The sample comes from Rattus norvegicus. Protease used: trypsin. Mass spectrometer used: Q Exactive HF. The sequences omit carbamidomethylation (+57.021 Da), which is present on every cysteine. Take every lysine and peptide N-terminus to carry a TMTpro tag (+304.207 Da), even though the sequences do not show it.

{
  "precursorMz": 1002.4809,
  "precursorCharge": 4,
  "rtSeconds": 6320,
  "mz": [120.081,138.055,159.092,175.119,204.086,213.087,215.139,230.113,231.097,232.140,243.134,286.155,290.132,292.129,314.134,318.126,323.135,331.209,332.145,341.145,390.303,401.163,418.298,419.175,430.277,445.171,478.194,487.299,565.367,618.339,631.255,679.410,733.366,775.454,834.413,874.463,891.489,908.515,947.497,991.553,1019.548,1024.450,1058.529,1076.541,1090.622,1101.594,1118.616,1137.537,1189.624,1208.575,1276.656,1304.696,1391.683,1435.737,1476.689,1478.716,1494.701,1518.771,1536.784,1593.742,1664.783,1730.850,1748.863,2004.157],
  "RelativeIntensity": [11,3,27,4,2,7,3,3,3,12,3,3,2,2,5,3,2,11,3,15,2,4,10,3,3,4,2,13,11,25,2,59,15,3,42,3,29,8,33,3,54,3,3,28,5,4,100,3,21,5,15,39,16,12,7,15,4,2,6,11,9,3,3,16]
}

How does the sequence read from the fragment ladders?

The neutral mass is 4005.894 Da for the 4+ precursor at m/z 1002.4809.

y series, read from the C-terminus, beginning at water plus a proton (19.018):
y1 175.119: +156.101 = R
y2 232.140: +57.021 = G
y3 331.209: +99.069 = V
y4 430.277: +99.068 = V
y5 487.299: +57.022 = G
y6 618.339: +131.040 = M
y7 733.366: +115.027 = D
y8 834.413: +101.047 = T
y9 947.497: +113.084 = L/I
y10 1076.541: +129.044 = E
y11 1189.624: +113.083 = L/I
y12 1276.656: +87.032 = S
y13 1391.683: +115.027 = tentatively D
y14 1478.716: +87.033 = S
y15 1593.742: +115.026 = D
y16 1664.783: +71.041 = A
Last y ion to whole peptide (MH+): 2342.12 = a stretch that the mass alone does not identify

Starting from a proton (1.007), the b series reads from the N-terminus:
b1 418.298: +417.291 = L/I with the terminal +304.21
b2 565.367: +147.069 = F
b3 679.410: +114.043 = N
b5 891.489: +212.079 = a mass that would fit D + P
b6 1019.548: +128.059 = Q
b7 1118.616: +99.068 = V
b8 1304.696: +186.080 = W
b9 1435.737: +131.041 = M
b10 1536.784: +101.047 = T

Between the cleavages of b 1536.784 and y 1664.783, by the precursor mass: 806.34 = a stretch that the mass alone does not identify

Result: LFN<212.079>QVWMT<806.34>ADS<115.027>SLELTDMGVVGR, incomplete where a mass is shown. Mass does not tell L from I, so L stands for either.

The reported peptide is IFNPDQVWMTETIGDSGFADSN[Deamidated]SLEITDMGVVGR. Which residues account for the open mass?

The gap of 212.079 is PD, calculated 212.080.
The gap of 806.34 is ETIGDSGF, calculated 806.345.
The gap of 115.027 is N[Deamidated], calculated 115.027.
The whole peptide comes to 4005.894 Da, against 4005.894 measured.

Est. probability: 0.99
Fragment annotation: 175.119 is y1 +R; 232.140 is y2 +G; 331.209 is y3 +V; 430.277 is y4 +V; 487.299 is y5 +G; 618.339 is y6 +M; 733.366 is y7 +D; 834.413 is y8 +T; 947.497 is y9 +I; 1076.541 is y10 +E; 1189.624 is y11 +L; 1276.656 is y12 +S; 1391.683 is y13 +N[Deamidated]; 1478.716 is y14 +S; 1593.742 is y15 +D; 1664.783 is y16 +A; 418.298 is b1 +I; 565.367 is b2 +F; 679.410 is b3 +N; 891.489 is b5 +PD; 1019.548 is b6 +Q; 1118.616 is b7 +V; 1304.696 is b8 +W; 1435.737 is b9 +M; 1536.784 is b10 +T; 1058.529 is y10-H2O; 874.463 is b5-NH3; 1101.594 is b7-NH3; 1518.771 is b10-H2O; 1748.863 is b12-H2O; 390.303 is a1; 991.553 is a6; 1090.622 is a7; 213.087 is int. PD; 215.139 is int. TI; 231.097 is int. TE; 243.134 is int. LE; 286.155 is int. VW; 290.132 is int. WM-CO; 292.129 is int. SGF; 314.134 is int. TET-H2O; 318.126 is int. WM; 332.145 is int. TET; 341.145 is int. PDQ; 401.163 is int. WMT-H2O; 419.175 is int. WMT; 120.081 is imm F; 159.092 is imm W